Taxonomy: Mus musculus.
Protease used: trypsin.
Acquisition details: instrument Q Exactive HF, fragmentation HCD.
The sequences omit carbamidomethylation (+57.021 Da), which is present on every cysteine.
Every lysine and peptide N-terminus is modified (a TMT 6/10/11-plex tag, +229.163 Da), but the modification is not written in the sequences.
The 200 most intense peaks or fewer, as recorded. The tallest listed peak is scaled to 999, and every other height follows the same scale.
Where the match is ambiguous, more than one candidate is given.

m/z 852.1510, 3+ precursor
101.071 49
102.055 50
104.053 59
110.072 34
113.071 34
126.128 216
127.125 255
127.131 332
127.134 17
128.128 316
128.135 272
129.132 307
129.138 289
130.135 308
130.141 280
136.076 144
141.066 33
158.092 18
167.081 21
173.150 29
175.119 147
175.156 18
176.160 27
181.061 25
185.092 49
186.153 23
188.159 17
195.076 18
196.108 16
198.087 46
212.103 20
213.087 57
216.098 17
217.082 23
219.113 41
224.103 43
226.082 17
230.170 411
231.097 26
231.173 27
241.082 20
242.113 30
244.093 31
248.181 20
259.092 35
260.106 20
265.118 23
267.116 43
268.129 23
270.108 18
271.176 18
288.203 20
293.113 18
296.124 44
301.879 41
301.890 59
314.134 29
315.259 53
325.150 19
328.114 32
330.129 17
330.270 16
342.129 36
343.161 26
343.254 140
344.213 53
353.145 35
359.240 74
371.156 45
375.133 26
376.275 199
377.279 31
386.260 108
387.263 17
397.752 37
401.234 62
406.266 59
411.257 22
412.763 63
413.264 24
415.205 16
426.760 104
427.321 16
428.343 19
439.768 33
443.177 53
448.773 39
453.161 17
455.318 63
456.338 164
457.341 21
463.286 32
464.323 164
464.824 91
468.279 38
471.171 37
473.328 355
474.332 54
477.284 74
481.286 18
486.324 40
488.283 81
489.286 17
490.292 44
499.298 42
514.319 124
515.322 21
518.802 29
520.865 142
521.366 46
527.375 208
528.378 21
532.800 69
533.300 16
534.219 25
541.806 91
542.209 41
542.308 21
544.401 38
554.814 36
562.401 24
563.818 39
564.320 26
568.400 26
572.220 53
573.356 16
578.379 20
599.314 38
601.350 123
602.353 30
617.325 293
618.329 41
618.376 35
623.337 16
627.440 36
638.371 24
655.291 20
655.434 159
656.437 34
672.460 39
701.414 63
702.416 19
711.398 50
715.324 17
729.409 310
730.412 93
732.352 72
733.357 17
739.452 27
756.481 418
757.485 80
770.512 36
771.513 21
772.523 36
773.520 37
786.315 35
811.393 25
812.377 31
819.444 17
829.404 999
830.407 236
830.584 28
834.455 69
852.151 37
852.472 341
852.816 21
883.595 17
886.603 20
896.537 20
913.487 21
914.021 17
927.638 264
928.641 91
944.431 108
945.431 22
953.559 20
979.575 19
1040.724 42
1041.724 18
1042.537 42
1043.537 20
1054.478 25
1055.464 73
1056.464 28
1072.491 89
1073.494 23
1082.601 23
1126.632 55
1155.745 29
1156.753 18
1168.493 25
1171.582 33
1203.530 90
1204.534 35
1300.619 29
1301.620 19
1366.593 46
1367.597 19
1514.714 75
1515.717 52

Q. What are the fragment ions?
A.
101.07	immonium Q
102.06	immonium E
126.13	reporter
127.13	reporter
127.13	reporter
127.13	reporter
128.13	reporter
128.14	reporter
129.13	reporter
129.14	reporter
130.14	reporter
130.14	reporter
230.17	whole tag
231.17	whole tag isotope
296.12	int PSE-H2O
314.13	int PSE
344.21	b1
376.28	y1
377.28	y1 isotope
401.23	b2
443.18	int PSEE
455.32	y2-H2O
464.32	y4++
464.82	y4++ isotope
473.33	y2
474.33	y2 isotope
486.32	a3
514.32	b3
515.32	b3 isotope
520.87	y5++
521.37	y5++ isotope
568.40	int IPK
572.22	int PSEEE
573.36	a4
578.38	y6++
601.35	b4
602.35	b4 isotope
701.41	a5
702.42	a5 isotope
711.40	b5-H2O
729.41	b5
730.41	b5 isotope
830.58	y3
852.15	precursor+++
913.49	b7
927.64	y4
928.64	y4 isotope
1040.72	y5
1041.72	y5 isotope
1042.54	b8
1043.54	b8 isotope
1155.75	y6
1156.75	y6 isotope
1171.58	b9
1300.62	b10
1301.62	b10 isotope
1514.71	b12
1515.72	b12 isotope

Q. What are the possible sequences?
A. NGLSQPSEEEVDIPKPK
Estimated confidence: secure, 99%

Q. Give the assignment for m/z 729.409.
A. At m/z 729.409: b5, corresponding to the first 5 residues (NGLSQ), charge 1+.